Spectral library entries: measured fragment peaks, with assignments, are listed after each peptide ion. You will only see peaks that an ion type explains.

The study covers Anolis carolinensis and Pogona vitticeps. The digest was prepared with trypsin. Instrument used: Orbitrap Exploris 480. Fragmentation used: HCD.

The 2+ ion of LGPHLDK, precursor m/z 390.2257
110.072   18 immonium H
129.102   39 y1-H2O
130.087   36 y1-NH3
143.119   21 a2
147.113   47 y1
171.114   25 b2
207.126   5 internal PH-CO
223.158   9 internal HL-CO
235.121   34 internal PH
251.151   16 internal HL
256.645   23 y4++
262.142   16 y2
292.141   25 internal GPH
296.167   6 y5-H2O++
305.173   74 y5++
333.684   48 y6++
366.179   14 internal HLD
375.227   23 y3
377.232   22 a4
381.218   5 precursor-H2O++
405.227   26 b4
463.232   16 internal PHLD
490.315   9 a5
494.269   5 y4-H2O
495.265   4 y4-NH3
512.284   54 y4
518.315   5 b5
609.335   40 y5
633.337   15 b6
648.348   11 y6-H2O
666.357   100 y6
Reliability: 0.99

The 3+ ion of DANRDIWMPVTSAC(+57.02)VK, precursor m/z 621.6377
129.103   21 y1-H2O
130.086   4 y1-NH3
133.044   4 immonium C(cam)
147.113   9 y1
159.077   5 a2
159.092   52 immonium W
169.135   42 internal PV-CO
187.070   4 b2
197.129   18 internal PV
246.181   5 y2
298.180   7 internal PVT
385.210   4 internal PVTS
406.215   9 y3
420.159   8 internal TSAC(+57.02)
431.230   35 y8++
436.208   6 b7++
456.248   4 internal PVTSA
477.253   12 y4
564.284   13 y5
572.239   19 b5
616.278   9 internal PVTSAC(+57.02)
657.331   10 a6
665.330   86 y6
685.328   54 b6
703.857   6 y12++
764.394   24 y7
861.453   100 y8
871.409   90 b7
974.455   30 a8
1002.458   38 b8
Reliability: 0.99